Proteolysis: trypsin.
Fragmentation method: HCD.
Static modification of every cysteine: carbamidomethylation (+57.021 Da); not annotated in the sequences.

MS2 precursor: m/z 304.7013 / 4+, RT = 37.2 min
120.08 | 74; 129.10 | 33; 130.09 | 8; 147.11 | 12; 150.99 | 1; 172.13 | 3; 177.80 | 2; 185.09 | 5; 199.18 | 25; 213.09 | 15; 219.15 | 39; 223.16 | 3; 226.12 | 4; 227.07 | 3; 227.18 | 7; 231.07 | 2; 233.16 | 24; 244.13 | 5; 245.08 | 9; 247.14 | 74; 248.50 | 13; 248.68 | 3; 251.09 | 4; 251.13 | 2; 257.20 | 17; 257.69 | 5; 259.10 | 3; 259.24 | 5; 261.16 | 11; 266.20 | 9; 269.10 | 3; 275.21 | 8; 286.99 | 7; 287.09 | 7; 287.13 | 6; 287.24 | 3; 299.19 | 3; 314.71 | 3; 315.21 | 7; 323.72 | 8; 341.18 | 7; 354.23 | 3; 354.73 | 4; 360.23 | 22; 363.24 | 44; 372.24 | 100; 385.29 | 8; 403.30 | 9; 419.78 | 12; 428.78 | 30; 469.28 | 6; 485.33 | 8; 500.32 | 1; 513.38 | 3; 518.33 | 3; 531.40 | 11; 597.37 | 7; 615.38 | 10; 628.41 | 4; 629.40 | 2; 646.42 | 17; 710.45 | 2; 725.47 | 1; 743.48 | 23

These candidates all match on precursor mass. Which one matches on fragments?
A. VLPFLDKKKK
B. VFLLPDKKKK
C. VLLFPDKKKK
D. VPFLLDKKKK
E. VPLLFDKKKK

Result: B, VFLLPDKKKK. The b and y ions that match come to 8 for A, 15 for B, 11 for C, 8 for D and 8 for E.

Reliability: almost certain
Explained peaks: y1 at 147.11 | y2 at 275.21 | y3 at 403.30 | y4 at 531.40 | y4++ at 266.20 | y4+++ at 177.80 | y5 at 646.42 | y5++ at 323.72 | y6 at 743.48 | y6++ at 372.24 | y6+++ at 248.50 | y7++ at 428.78 | y8++ at 485.33 | b2 at 247.14 | b3 at 360.23 | y1-H2O at 129.10 | y1-NH3 at 130.09 | y2-H2O at 257.20 | y3-H2O at 385.29 | y4-H2O at 513.38 | y4-NH3++ at 257.69 | y5-H2O at 628.41 | y5-H2O++ at 314.71 | y6-H2O at 725.47 | y6-H2O++ at 363.24 | y7-H2O++ at 419.78 | a2 at 219.15 | PD-CO internal at 185.09 | LL-CO internal at 199.18 | PD internal at 213.09 | LL internal at 227.18 | FL-CO internal at 233.16 | DK internal at 244.13 | FL internal at 261.16 | PDK internal at 341.18 | PDKK internal at 469.28 | DKKK internal at 500.32 | PDKKK internal at 597.37 | immonium F at 120.08